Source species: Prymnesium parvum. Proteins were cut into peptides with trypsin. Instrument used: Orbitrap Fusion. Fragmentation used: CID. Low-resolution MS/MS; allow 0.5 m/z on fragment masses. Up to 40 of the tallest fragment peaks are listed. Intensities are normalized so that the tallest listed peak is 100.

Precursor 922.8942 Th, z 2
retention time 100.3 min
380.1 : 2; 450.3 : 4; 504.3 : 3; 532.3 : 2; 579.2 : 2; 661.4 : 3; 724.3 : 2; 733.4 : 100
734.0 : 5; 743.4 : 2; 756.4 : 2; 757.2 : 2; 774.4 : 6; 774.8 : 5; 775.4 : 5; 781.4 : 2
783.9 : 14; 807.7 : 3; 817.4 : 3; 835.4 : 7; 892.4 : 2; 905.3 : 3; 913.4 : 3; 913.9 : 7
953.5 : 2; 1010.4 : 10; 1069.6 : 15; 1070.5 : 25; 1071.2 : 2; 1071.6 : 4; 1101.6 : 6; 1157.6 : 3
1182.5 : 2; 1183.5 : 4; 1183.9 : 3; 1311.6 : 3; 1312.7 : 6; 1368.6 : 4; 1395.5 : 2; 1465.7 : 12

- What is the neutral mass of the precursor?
  (m/z − 1.00728) × 2 = 1843.774 Da.

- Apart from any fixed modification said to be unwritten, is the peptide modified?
  No reportable modification.

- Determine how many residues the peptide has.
  17 amino acid residues.

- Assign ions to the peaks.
    450.3 y4
  781.4 y7
  953.5 y9
  1010.4 y10
  1157.6 y11
  1368.6 y13
  1465.7 y14
  733.4 y14 2+
  783.9 y15 2+
  380.1 b3
  835.4 b7
  892.4 b8
  1395.5 b13
  724.3 y14-H2O 2+
  817.4 b7-H2O
  913.9 precursor-H2O 2+

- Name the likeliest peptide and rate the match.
  DYTPPNFGGDMAEFAGR (prob. 0.99)

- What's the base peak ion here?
  m/z 733.4 is assigned as y14 2+, that is, the last 14 residues (PPNFGGDMAEFAGR), charge 2+.

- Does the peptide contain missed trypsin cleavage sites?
  No site was missed.